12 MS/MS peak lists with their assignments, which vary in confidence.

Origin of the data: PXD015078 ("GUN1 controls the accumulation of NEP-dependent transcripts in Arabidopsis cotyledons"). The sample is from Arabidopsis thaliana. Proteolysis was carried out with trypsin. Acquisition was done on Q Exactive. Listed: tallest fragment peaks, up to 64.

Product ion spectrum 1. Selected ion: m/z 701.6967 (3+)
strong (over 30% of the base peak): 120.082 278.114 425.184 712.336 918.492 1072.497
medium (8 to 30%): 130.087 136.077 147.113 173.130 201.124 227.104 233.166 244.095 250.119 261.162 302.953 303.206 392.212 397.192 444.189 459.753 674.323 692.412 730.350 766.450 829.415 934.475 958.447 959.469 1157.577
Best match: M(ox)LSE(-h2o)IGTVENIPEFIEGVK, probability 0.15 / M(ox)LS(-h2o)EIGTVENIPEFIEGVK, probability 0.10 / M(ox)LSEIGT(-h2o)VENIPEFIEGVK, probability 0.10
Too few site-determining ions to place the modification firmly.
Ion assignments (first sequence): y1 = 147.113; y3 = 303.206; y8 = 918.492; y8^2 = 459.753; b7 = 730.350; b8 = 829.415; b9 = 958.447; b10 = 1072.497; y1-17 = 130.087; b7-18 = 712.336; int. LS-28 = 173.130; int. LS = 201.124; int. PE = 227.104; int. FI-28 = 233.166; int. EN = 244.095; int. FI = 261.162; immonium F = 120.082

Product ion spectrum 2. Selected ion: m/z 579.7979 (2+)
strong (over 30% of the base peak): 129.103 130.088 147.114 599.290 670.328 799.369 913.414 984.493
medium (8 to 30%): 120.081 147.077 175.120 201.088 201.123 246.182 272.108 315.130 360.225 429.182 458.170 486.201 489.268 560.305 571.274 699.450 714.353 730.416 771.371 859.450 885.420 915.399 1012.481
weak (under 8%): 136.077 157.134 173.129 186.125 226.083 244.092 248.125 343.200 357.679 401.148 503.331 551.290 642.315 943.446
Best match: M(ox)GIE(-h2o)GIAENVK, probability 0.65
Ion assignments: y1 = 147.114; y2 = 246.182; y3 = 360.225; y4 = 489.268; y5 = 560.305; y7 = 730.416; b4 = 429.182; b5 = 486.201; b6 = 599.290; b7 = 670.328; b8 = 799.369; b9 = 913.414; b10 = 1012.481; y1-18 = 129.103; y1-17 = 130.088; y3-17 = 343.200; a8 = 771.371; a9 = 885.420; int. AE = 201.088; int. EN-18 = 226.083; int. EN = 244.092; int. AEN = 315.130

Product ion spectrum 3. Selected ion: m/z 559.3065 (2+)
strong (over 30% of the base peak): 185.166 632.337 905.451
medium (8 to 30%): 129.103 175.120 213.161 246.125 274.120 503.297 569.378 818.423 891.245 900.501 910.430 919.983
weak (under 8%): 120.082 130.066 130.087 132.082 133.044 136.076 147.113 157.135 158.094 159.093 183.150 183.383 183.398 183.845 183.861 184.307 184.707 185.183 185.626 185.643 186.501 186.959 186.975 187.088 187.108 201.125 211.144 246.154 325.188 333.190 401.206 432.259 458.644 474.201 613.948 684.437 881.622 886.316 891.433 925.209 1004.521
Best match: LVSWEAVSAR, probability 0.99
Ion assignments: y1 = 175.120; y3 = 333.190; y4 = 432.259; y5 = 503.297; y6 = 632.337; y7 = 818.423; y8 = 905.451; y9 = 1004.521; b2 = 213.161; y1-17 = 158.094; a2 = 185.166; int. VS = 187.108; int. SW-28 = 246.125; int. SW = 274.120; int. SWEA = 474.201; immonium W = 159.093

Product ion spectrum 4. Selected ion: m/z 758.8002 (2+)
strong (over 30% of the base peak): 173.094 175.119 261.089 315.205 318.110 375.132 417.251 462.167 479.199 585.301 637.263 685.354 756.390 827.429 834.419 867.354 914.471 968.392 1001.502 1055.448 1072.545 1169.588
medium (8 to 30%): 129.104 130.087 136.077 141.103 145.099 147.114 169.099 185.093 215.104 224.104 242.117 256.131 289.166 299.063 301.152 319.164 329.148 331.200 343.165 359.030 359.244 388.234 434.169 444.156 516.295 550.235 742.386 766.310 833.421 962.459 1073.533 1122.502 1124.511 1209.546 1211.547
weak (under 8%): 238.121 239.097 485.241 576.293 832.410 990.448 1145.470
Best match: YN(-nh3)GGSSTTESAC(cam)GDK, probability 0.75
Ion assignments: y1 = 147.114; y3 = 319.164; y4 = 479.199; y5 = 550.235; y6 = 637.263; y7 = 766.310; y8 = 867.354; y9 = 968.392; y10 = 1055.448; b2 = 261.089; b3 = 318.110; b4 = 375.132; b5 = 462.167; y1-18 = 129.104; y1-17 = 130.087; y3-18 = 301.152; b5-18 = 444.156; a5 = 434.169; immonium Y = 136.077

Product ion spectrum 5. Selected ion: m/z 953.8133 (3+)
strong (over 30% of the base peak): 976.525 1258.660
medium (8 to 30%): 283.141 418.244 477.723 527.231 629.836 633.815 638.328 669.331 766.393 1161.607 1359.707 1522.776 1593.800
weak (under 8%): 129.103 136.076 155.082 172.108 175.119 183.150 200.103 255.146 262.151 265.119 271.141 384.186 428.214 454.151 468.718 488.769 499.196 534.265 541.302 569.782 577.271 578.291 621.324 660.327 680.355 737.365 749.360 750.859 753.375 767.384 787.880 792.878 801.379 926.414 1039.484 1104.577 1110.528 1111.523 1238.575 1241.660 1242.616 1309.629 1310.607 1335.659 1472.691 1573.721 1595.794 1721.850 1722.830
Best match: M(ox)GKPD(-h2o)PSTAALAQAYTPGQPIQGYGVSR, probability 0.60 / M(ox)GKPDPS(-h2o)TAALAQAYTPGQPIQGYGVSR, probability 0.15 / M(ox)GKPDPST(-h2o)AALAQAYTPGQPIQGYGVSR, probability 0.10
Too few site-determining ions to place the modification firmly.
Ion assignments (first sequence): y1 = 175.119; y2 = 262.151; y4 = 418.244; y6 = 638.328; y7 = 766.393; y9 = 976.525; y9^2 = 488.769; y10 = 1104.577; y11 = 1161.607; y12 = 1258.660; y12^2 = 629.836; y13 = 1359.707; y13^2 = 680.355; y14 = 1522.776; y15 = 1593.800; y16 = 1721.850; b5 = 527.231; b10^2 = 477.723; b11^2 = 534.265; b12^2 = 569.782; b13^2 = 633.815; b14^2 = 669.331; b15^2 = 750.859; b16^2 = 801.379; y3-18^2 = 172.108; y7-17 = 749.360; y12-17^2 = 621.324; y14-17^2 = 753.375; b10-18^2 = 468.718; b14-18^2 = 660.327; b16-17^2 = 792.878; int. PG = 155.082; int. AQ = 200.103; int. YT = 265.119; int. AQA = 271.141; int. PGQ = 283.141; int. TPGQ = 384.186; int. PSTAA = 428.214; int. PSTAAL = 541.302; immonium Y = 136.076

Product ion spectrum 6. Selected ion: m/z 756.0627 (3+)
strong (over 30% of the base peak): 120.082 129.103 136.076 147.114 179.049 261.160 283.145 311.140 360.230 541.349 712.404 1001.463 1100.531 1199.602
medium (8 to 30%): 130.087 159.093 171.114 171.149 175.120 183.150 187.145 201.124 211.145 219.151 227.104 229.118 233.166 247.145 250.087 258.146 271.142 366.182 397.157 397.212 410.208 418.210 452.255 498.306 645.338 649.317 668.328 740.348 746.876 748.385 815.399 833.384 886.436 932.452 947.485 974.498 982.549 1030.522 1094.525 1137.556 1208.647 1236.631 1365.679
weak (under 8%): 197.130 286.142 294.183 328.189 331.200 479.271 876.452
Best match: GVNFIQIPTTVM(ox)AQVDSSVGGK via the M+2 peak, probability 0.99
Ion assignments: y1 = 147.114; y3 = 261.160; y4 = 360.230; y7 = 649.317; y8 = 748.385; y9 = 876.452; y10 = 947.485; y11 = 1094.525; y15^2 = 746.876; b3 = 271.142; b4 = 418.210; y1-17 = 130.087; y8-17^2 = 366.182; y11-64 = 1030.522; a2 = 129.103; immonium F = 120.082

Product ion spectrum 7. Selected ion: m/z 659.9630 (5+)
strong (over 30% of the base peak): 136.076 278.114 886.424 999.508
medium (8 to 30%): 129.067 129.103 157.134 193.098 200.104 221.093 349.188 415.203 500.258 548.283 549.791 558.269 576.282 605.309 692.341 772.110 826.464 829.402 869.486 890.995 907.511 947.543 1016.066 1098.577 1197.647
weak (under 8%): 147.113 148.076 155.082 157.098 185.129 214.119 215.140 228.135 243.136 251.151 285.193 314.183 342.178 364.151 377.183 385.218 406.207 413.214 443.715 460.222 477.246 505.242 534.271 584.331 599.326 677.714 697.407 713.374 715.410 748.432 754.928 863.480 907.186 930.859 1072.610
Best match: YGGVGAAIEYAVLHLKVENIVVIGHSAC(cam)GGIK via the M+1 peak, probability 0.99
Ion assignments: y1 = 147.113; y5 = 534.271; y6 = 605.309; y7 = 692.341; y8 = 829.402; y8^2 = 415.203; y9 = 886.424; y9^2 = 443.715; y10 = 999.508; y10^2 = 500.258; y11 = 1098.577; y11^2 = 549.791; y12 = 1197.647; y12^2 = 599.326; y17^2 = 890.995; y18^2 = 947.543; y19^2 = 1016.066; y19^3 = 677.714; y20^2 = 1072.610; y20^3 = 715.410; y21^3 = 748.432; y22^3 = 772.110; y23^3 = 826.464; y24^3 = 869.486; y26^3 = 930.859; b2 = 221.093; b3 = 278.114; b4 = 377.183; b6 = 505.242; b7 = 576.282; y1-18 = 129.103; b7-18 = 558.269; a2 = 193.098; a4 = 349.188; a6 = 477.246; a7 = 548.283; int. GA = 129.067; int. GV = 157.098; int. AI-28 = 157.134; int. AI = 185.129; int. GAA = 200.104; int. GGV = 214.119; int. IE-28 = 215.140; int. NI = 228.135; int. IE = 243.136; int. LH = 251.151; int. EYA = 364.151; immonium Y = 136.076

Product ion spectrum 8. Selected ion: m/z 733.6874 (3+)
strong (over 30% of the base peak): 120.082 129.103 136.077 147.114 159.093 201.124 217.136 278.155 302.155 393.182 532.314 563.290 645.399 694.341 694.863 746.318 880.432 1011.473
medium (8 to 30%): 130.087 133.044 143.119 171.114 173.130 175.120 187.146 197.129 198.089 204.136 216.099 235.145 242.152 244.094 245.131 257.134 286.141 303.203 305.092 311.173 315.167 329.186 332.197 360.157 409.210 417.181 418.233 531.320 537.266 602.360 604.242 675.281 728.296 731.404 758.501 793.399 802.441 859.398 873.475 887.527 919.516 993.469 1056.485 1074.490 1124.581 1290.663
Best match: SGC(cam)EGIAAINTIMSVMGIDMK via the M+1 peak, probability 0.99
Ion assignments: y1 = 147.114; y2 = 278.155; y3 = 393.182; y5 = 563.290; y7 = 793.399; y8 = 880.432; y9 = 1011.473; b3 = 305.092; b6 = 604.242; b7 = 675.281; b8 = 746.318; b9 = 859.398; b11 = 1074.490; y1-18 = 129.103; y1-17 = 130.087; y9-18 = 993.469; b11-18 = 1056.485; int. GIA = 242.152; int. GID = 286.141; int. MGI = 302.155; int. INT-18 = 311.173; int. INT = 329.186; int. MGID = 417.181; immonium C(cam) = 133.044

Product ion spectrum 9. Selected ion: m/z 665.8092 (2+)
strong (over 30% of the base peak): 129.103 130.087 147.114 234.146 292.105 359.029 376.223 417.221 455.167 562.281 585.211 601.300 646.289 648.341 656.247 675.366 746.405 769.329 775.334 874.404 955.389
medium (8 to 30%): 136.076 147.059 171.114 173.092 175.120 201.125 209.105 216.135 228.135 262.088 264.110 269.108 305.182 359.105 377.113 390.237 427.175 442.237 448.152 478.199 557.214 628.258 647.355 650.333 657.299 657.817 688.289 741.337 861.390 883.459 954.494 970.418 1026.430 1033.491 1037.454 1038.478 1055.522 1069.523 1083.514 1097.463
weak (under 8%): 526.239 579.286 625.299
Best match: C(pam)SDAHAIADAASK, probability 0.75
Ion assignments: y1 = 147.114; y2 = 234.146; y3 = 305.182; y4 = 376.223; y6 = 562.281; y7 = 675.366; y8 = 746.405; y9 = 883.459; y9^2 = 442.237; y10 = 954.494; y11 = 1069.523; b2 = 262.088; b3 = 377.113; b4 = 448.152; b5 = 585.211; b6 = 656.247; b7 = 769.329; b9 = 955.389; b9^2 = 478.199; b10 = 1026.430; b11 = 1097.463; y1-18 = 129.103; y1-17 = 130.087; y2-18 = 216.135; b3-18 = 359.105; a1 = 147.059; a5 = 557.214; a7 = 741.337; parent-17^2 = 657.299; int. AH = 209.105

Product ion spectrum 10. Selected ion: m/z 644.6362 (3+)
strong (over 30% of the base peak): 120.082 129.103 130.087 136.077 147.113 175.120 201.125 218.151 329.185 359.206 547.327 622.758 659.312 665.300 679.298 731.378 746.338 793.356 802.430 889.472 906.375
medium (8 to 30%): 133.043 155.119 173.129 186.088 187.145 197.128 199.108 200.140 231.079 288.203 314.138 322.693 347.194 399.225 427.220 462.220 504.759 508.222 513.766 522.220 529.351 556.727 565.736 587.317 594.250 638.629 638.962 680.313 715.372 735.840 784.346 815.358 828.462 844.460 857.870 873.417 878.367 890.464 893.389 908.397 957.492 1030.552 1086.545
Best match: M(ox)T(-h2o)IISDSC(cam)HSGGLIDEAK, probability 0.30 / M(ox)TIISD(-h2o)SC(cam)HSGGLIDEAK, probability 0.25 / M(ox)TIIS(-h2o)DSC(cam)HSGGLIDEAK, probability 0.20 / M(ox)TIISDS(-h2o)C(cam)HSGGLIDEAK, probability 0.15
Too few site-determining ions to place the modification firmly.
Ion assignments (first sequence): y1 = 147.113; y2 = 218.151; y3 = 347.194; y4 = 462.220; y8 = 802.430; y9 = 889.472; y10^2 = 513.766; b2 = 231.079; b6 = 659.312; b7 = 746.338; b8 = 906.375; b9^2 = 522.220; b10^2 = 565.736; b11^2 = 594.250; b12^2 = 622.758; b13^2 = 679.298; b14^2 = 735.840; b15^2 = 793.356; b16^2 = 857.870; b17^2 = 893.389; y1-18 = 129.103; y1-17 = 130.087; y2-18 = 200.140; y2-17 = 201.125; y3-18 = 329.185; y10-18^2 = 504.759; b10-18^2 = 556.727; b15-18^2 = 784.346; parent-18^3 = 638.629; parent-17^3 = 638.962; int. T(-h2o)I = 197.128; int. GLID = 399.225; immonium C(cam) = 133.043

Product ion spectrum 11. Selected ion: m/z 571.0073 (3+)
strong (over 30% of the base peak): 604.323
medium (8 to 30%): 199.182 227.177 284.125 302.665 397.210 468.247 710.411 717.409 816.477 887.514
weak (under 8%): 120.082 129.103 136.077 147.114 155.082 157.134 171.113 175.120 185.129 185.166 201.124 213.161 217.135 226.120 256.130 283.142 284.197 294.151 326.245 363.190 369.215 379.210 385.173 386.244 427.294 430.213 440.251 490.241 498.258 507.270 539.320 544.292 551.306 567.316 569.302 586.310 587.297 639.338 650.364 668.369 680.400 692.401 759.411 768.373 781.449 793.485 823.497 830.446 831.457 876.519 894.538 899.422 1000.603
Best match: LLVTPGEIAVIPQGFR via the M+1 peak, probability 0.99
Ion assignments: y1 = 175.120; y3 = 379.210; y4 = 507.270; y5 = 604.323; y5^2 = 302.665; y6 = 717.409; y7 = 816.477; y8 = 887.514; y9 = 1000.603; b2 = 227.177; b3 = 326.245; b4 = 427.294; b7 = 710.411; b8 = 823.497; b9 = 894.538; y4-17 = 490.241; y5-17 = 587.297; y5-17^2 = 294.151; b7-18 = 692.401; b9-18 = 876.519; a2 = 199.182; int. PG = 155.082; int. IA-28 = 157.134; int. AV = 171.113; int. IA = 185.129; int. LV-28 = 185.166; int. VT = 201.124; int. LV = 213.161; int. PQ = 226.120; int. TPG = 256.130; int. PQG = 283.142; int. PGE = 284.125; int. IAV = 284.197; int. TPGE = 385.173; int. PGEI = 397.210; int. PQGF = 430.213; int. PGEIA = 468.247; int. PGEIAV = 567.316; immonium F = 120.082

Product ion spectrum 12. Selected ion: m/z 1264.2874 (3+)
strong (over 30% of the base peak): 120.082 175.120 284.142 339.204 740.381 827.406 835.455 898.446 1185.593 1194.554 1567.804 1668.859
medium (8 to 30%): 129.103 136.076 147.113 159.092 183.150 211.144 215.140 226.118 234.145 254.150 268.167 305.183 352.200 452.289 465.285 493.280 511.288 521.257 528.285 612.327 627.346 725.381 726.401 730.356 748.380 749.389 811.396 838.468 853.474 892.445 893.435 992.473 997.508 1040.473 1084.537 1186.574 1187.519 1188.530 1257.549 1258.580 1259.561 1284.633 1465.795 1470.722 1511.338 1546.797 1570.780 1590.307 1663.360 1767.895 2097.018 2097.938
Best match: SGVGGGISDVYGEDSATLDQLVTPWVTSVASGYTLMR via the M+2 peak, probability 0.80 / SGVGGGISDVYGEDSATLDQ(deam)LVTPWVTSVASGYTLMR via the M+1 peak, probability 0.05
The extra dalton could be deamidation or an isotope peak.
Ion assignments (first sequence): y1 = 175.120; y6 = 740.381; y7 = 827.406; y8 = 898.446; y9 = 997.508; y10 = 1084.537; y11 = 1185.593; y13 = 1470.722; y14 = 1567.804; y15 = 1668.859; y16 = 1767.895; b7 = 528.285; b11 = 992.473; b3-18 = 226.118; b10-18 = 811.396; immonium Y = 136.076; immonium W = 159.092